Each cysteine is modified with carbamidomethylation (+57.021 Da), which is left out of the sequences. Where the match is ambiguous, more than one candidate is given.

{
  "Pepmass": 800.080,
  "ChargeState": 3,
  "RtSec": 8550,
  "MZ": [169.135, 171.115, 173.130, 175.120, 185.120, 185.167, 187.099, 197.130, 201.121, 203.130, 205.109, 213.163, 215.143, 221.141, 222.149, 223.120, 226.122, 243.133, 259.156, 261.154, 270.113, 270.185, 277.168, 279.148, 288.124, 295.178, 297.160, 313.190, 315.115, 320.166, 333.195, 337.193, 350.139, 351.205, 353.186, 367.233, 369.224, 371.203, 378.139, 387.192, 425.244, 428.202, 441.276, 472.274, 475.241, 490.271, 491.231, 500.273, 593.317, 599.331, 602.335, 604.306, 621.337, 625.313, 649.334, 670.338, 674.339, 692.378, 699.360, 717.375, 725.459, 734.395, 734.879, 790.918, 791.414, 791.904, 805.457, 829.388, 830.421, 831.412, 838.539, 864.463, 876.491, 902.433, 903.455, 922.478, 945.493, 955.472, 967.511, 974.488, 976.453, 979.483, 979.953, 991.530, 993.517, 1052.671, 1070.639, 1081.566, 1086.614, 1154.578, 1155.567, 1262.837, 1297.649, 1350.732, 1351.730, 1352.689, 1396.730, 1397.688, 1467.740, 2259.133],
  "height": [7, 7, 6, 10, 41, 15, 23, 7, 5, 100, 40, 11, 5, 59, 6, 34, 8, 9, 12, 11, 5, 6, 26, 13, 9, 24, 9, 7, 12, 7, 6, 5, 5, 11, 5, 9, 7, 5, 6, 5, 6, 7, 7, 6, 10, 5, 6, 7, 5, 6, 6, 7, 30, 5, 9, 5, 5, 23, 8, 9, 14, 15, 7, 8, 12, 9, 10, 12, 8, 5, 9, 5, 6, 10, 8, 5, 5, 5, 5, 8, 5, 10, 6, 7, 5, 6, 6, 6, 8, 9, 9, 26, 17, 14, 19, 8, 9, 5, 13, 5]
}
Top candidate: GVYLGMPGCLPVYDALAGEFIR
Confidence: probable
Mods: only the fixed ones
Molecular formula: C110H168N26O30S2
Calculated monoisotopic mass: 2397.1861 Da
Bond coverage: 10 of 21
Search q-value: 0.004
Protein: Endoplasmic reticulum resident protein 29 (ERP29, P30040)
Residues: 149-170
Protein's organism: Homo sapiens
Neutral mass: 2397.218 Da
Termini: one end was not made by the enzyme
Residues the ladder does not order: G1-Y3, L4-G5, M6-L10, P11-V12, G18-I21
Peak labels: 175.120 (y1), 621.337 (y5), 692.378 (y6), 805.457 (y7), 876.491 (y8), 991.530 (y9), 1154.578 (y10), 1350.732 (y12), 320.166 (b3), 490.271 (b5), 604.306 (y5-NH3), 974.488 (y9-NH3), 1351.730 (y12+i)

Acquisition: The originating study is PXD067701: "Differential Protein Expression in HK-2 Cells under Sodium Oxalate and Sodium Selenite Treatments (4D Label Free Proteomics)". The sample analysed here came from Homo sapiens. The sample: strain: HK-2; material: cells. Digested with trypsin. Acquisition details: instrument Q Exactive, fragmentation HCD.